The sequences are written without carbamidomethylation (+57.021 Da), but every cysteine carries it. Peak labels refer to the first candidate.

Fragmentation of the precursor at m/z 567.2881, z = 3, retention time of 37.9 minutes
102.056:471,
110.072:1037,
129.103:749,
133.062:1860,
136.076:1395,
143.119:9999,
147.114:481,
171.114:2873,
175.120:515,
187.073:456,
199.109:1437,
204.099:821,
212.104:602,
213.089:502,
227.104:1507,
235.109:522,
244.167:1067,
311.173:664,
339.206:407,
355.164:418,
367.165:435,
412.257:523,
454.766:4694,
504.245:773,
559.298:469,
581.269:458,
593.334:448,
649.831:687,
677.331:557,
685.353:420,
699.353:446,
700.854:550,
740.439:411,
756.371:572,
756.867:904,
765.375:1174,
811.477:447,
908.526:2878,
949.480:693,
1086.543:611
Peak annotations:
143.119  a2
171.114  b2
133.062  y1
136.076  Y immonium
765.375  y15²⁺
110.072  H immonium
756.867  y15-NH3²⁺
204.099  y2
949.480  y9
311.173  internal PNV
1086.543  y10
212.104  internal PN
756.371  y15-H2O²⁺
677.331  y6
700.854  y14²⁺
235.109  internal YA
102.056  E immonium
187.073  y2-NH3
367.165  y3
Plausible peptides:
  AVETAAAHGSKPNVYAN [near certain, 99%]
Mods: none | Theoretical neutral mass: 1698.8325 Da | Mass error: +5.8 ppm | Share of listed intensity explained: 57% | Bond coverage: 8 of 16 | Protein: Protein-glutamine gamma-glutamyltransferase K (TGM1, P22735) | Species: Homo sapiens | Measured neutral mass: 1698.842 Da | Order not fixed by the main ion series: A1-V2, T4-A7, G9-K11, P12-V14

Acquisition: The sample analysed here came from Homo sapiens. The sample: material: saliva; clinical group: healthy. Ions fragmented via HCD.